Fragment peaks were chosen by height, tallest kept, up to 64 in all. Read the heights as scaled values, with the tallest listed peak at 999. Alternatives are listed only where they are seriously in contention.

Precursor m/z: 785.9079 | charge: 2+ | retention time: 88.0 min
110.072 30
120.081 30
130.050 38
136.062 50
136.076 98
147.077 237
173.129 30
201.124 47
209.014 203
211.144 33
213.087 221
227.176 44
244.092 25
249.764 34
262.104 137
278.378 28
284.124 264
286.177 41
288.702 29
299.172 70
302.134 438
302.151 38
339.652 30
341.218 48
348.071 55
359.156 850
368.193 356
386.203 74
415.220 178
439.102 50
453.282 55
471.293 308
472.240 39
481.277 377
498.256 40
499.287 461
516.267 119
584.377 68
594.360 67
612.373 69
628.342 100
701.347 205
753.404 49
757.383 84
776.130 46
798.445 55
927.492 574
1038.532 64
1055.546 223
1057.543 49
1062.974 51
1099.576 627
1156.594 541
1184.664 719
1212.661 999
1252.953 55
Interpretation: (ac)-TSALTQGLERIPDQ (firm, 99%)
PTMs: acetylation on the N-terminus
Formula: C66H111N19O25
Calculated monoisotopic mass: 1569.7999 Da
Bond coverage: 11 of 13
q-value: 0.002
Residues the ladder does not order: T1-A3
Ions assigned:
1212.661,b11
359.156,y3
1184.664,a11
1099.576,b10
927.492,y8
1156.594,y10
302.134,b3
284.124,b3-H2O
147.077,y1
1055.546,y9
213.087,b2-H2O
701.347,b7
415.220,b4
262.104,y2
516.267,b5
628.342,y5
757.383,y6
299.172,internal QGL
1038.532,y9-NH3
286.177,internal ALT
498.256,b5-H2O
472.240,y4
130.050,y1-NH3
211.144,internal IP
244.092,y2-H2O

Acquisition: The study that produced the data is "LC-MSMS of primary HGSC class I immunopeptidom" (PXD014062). Organism(s): Homo sapiens. Conditions of this sample: material: ovarian tumor tissue; clinical group: high-grade serous ovarian carcinoma; extract: MHC class I immunoprecipitated peptides (W6/32). Protease treatment was omitted before the peptides were measured. Spectrometer: Q Exactive HF.